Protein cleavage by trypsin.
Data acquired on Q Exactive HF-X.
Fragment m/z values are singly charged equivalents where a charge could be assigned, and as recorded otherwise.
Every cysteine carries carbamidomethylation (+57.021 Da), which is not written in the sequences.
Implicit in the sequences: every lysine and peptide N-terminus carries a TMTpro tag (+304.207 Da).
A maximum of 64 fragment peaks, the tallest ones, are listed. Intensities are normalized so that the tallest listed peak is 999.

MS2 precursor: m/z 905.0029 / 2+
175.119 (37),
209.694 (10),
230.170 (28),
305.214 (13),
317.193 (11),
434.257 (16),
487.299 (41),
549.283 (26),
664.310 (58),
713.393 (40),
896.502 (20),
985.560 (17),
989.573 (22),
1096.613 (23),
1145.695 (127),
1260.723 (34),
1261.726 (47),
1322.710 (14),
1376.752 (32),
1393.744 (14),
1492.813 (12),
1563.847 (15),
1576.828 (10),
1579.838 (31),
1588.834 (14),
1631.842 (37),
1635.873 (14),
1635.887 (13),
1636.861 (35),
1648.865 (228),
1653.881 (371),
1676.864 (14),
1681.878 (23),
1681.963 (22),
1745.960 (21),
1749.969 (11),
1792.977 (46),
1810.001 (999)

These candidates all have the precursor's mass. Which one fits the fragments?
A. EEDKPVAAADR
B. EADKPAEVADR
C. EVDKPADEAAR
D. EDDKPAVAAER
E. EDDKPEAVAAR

Answer: E
Count the b and y ions that match: 2 for A, 2 for B, 5 for C, 8 for D and 14 for E.

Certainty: 99%
Interpreted peaks: {"175.119": "y1", "305.214": "intact tag", "317.193": "y3", "434.257": "b1", "487.299": "y5", "549.283": "b2", "664.310": "b3", "713.393": "y7", "1096.613": "b4", "1145.695": "y8", "1260.723": "y9", "1261.726": "y9 M+1", "1322.710": "b6", "1393.744": "b7", "1492.813": "b8", "1563.847": "b9"}